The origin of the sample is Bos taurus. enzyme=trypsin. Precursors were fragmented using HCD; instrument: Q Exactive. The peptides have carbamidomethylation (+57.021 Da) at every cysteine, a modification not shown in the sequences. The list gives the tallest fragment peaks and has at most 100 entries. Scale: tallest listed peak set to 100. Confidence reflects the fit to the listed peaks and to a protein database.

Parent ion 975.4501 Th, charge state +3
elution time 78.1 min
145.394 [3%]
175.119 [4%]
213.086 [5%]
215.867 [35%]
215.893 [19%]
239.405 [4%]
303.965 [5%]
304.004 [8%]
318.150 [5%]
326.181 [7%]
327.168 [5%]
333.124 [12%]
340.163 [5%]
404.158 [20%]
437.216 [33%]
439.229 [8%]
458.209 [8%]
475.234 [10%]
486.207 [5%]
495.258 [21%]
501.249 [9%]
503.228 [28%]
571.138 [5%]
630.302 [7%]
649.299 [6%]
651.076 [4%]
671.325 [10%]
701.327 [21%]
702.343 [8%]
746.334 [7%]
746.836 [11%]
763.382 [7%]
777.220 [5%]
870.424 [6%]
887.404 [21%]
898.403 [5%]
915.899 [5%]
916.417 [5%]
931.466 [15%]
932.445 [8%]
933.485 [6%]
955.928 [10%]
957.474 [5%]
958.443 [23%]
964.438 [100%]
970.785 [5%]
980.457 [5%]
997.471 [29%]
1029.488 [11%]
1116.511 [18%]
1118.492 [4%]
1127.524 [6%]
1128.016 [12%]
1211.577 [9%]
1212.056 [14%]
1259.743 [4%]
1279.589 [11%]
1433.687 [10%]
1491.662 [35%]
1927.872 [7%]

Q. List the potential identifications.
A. {"M(+15.99)GQAVPAPTGAPPGGQPDYSAAWAEYYR": 0.99}

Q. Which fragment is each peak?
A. 175.119 y1; 501.249 y3; 701.327 y5; 887.404 y6; 958.443 y7; 1029.488 y8; 1116.511 y9; 1279.589 y10; 1491.662 y12; 746.334 y12^2; 915.899 y16^2; 1927.872 y17; 964.438 y17^2; 1127.524 y21^2; 1211.577 y23^2; 333.124 b3; 404.158 b4; 503.228 b5; 671.325 b7; 997.471 b11; 1433.687 b16; 955.928 y17-17^2; 1118.492 y21-18^2; 340.163 b4-64; 439.229 b5-64; 486.207 b5-17; 933.485 b11-64; 980.457 b11-17; 475.234 a5; 213.086 PD internal; 327.168 APTG internal; 437.216 PPGGQ internal; 458.209 AWAE internal; 495.258 PAPTGA internal; 746.836 y12^2 13C; 1128.016 y21^2 13C

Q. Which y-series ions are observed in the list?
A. y1, y3, y5, y6, y7, y8, y9, y10, y12, y16, y17, y21 and y23.